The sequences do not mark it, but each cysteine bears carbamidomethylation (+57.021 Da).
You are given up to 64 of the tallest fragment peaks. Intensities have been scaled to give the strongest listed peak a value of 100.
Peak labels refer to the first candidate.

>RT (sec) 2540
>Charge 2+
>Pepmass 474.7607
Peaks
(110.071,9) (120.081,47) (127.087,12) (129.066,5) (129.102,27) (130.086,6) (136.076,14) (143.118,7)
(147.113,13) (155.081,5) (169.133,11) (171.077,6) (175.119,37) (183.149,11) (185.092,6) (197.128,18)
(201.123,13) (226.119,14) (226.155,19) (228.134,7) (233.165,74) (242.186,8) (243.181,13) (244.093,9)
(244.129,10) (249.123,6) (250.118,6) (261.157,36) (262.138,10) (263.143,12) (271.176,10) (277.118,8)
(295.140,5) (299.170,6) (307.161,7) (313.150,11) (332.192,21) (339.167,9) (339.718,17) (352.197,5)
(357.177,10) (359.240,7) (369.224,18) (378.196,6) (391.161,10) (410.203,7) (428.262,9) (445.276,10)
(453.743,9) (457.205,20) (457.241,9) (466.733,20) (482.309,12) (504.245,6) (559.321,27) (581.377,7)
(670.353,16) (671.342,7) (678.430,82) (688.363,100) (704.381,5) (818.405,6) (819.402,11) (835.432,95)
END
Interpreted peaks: 688.363: b6; 835.432: y7; 233.165: a2; 120.081: F immonium; 261.157: b2; 129.102: y1-H2O; 559.321: y5; 332.192: y3; 670.353: b6-H2O; 147.113: y1; 357.177: internal ENL; 391.161: internal FEN; 244.129: y2-NH3; 445.276: y4; 339.167: internal ENL-H2O; 244.093: internal EN; 277.118: internal FE; 671.342: b6-NH3; 228.134: internal NL; 130.086: y1-NH3; 299.170: internal NLA; 818.405: y7-NH3; 504.245: b4; 249.123: internal FE-CO
Peptide call: IFENLANK (confident)
Precursor error: -0.8 ppm | Explained intensity: 53% | Taxon: Homo sapiens | Observed mass: 947.507 Da | Specificity: one end was not made by the enzyme | Order not fixed by the main ion series: none

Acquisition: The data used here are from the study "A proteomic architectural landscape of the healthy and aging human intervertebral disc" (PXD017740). This one is from Homo sapiens. The sample: material: intervertebral disc; extract: 4M guanidine hydrochloride extract, tryptic peptides; fraction: high pH reversed-phase fraction 2. The protease here was trypsin. Measured on Orbitrap Fusion Lumos (HCD).